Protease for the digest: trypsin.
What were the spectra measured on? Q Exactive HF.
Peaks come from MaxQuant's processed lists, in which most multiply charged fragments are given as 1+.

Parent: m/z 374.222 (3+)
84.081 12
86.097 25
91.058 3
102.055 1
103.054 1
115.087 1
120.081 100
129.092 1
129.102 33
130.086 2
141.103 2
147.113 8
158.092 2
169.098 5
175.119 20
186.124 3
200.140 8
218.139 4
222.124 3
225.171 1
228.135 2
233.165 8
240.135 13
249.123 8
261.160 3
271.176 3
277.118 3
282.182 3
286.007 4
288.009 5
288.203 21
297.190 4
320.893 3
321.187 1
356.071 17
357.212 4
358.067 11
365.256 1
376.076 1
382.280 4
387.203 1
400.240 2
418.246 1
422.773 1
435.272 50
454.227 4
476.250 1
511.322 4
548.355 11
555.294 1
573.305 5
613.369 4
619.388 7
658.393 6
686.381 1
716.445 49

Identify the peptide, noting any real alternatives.
FEKPALFIR, probability 99%

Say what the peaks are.
mz,ion
175.119,y(1)
288.203,y(2)
435.272,y(3)
218.139,y(3)²⁺
548.355,y(4)
619.388,y(5)
716.445,y(6)
422.773,y(7)²⁺
282.182,y(7)³⁺
277.118,b(2)
573.305,b(5)
686.381,b(6)
158.092,y(1)-NH3
271.176,y(2)-NH3
418.246,y(3)-NH3
387.203,b(3)-H2O
555.294,b(5)-H2O
249.123,a(2)
658.393,a(6)
141.103,int PA-CO
169.098,int PA
233.165,int LF-CO
261.160,int LF
297.190,int KPA
84.081,imm(K-NH3)
86.097,imm(L/I)
102.055,imm(E)
120.081,imm(F)